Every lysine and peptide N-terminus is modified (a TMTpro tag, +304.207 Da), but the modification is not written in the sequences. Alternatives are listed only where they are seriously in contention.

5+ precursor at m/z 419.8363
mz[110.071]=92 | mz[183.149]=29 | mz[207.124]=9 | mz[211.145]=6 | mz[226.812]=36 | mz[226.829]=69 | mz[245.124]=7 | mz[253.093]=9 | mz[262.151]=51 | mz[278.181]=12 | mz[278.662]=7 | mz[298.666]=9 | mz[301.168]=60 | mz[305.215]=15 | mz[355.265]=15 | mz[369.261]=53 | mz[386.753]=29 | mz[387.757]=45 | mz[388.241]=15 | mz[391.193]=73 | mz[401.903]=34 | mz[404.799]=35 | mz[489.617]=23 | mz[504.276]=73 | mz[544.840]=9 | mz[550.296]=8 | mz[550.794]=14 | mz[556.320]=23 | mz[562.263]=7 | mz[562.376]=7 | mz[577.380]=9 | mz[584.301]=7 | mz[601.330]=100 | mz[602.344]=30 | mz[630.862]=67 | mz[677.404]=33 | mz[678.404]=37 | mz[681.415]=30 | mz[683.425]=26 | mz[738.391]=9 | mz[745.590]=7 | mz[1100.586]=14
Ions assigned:
- y2+, 262.151
- y3+, 391.193
- y4+, 504.276
- y5+, 601.330
- y5++, 301.168
- y6+, 738.391
- b1++, 369.261
- b4++, 544.840
- b5+++, 401.903
- b6++, 630.862
- y2-NH3+, 245.124
- y5-NH3+, 584.301
- int(PI-CO), 183.149
- int(PI), 211.145
- int(HD), 253.093
- H immonium, 110.071
- cleaved tag, 305.215
Best candidate: KVHDDGPHPIESR
Estimated probability: 65%
Close rivals: KVHDDGPHPLESR, 35%
These differ only by I and L, which have the same mass.

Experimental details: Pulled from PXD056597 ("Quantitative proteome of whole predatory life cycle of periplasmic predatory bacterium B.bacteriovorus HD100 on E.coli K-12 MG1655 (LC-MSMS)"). Origin (species): Bdellovibrio bacteriovorus HD100. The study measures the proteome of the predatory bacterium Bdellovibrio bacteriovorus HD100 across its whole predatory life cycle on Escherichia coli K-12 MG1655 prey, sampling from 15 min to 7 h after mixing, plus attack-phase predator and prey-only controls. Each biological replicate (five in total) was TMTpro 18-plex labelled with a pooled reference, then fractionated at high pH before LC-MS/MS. Sample details: strain: HD100 and K-12 MG1655; material: cell pellet; genotype: wild type; medium: Ca/HEPES buffer. Digestion was done with trypsin. The mass spectrometer used for acquisition was Orbitrap Fusion Lumos.